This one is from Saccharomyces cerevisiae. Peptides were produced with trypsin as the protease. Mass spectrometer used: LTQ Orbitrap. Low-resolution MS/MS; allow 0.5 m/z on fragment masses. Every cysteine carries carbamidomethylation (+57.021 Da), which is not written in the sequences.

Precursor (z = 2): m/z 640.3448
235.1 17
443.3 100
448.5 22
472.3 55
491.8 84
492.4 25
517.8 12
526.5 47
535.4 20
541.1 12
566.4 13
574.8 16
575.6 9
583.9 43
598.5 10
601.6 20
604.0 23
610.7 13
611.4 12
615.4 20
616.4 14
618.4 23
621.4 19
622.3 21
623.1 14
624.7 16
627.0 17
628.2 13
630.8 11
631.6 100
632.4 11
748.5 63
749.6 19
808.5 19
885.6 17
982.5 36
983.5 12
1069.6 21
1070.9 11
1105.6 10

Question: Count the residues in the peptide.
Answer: Its length is 11 residues.

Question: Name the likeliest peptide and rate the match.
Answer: LPSPHFEPTVR
Est. probability: 0.99

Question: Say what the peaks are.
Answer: 472.3 = y4, 748.5 = y6, 885.6 = y7, 443.3 = y7^2+, 982.5 = y8, 491.8 = y8^2+, 1069.6 = y9, 535.4 = y9^2+, 583.9 = y10^2+, 808.5 = b7, 1105.6 = b10, 526.5 = y9-H2O^2+, 631.6 = precursor-H2O^2+, 749.6 = y6 M+1, 983.5 = y8 M+1

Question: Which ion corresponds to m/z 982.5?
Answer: m/z 982.5 is identified as y8, representing the last 8 residues (PHFEPTVR), charge 1+.

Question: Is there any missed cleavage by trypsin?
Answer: Missed sites: 0.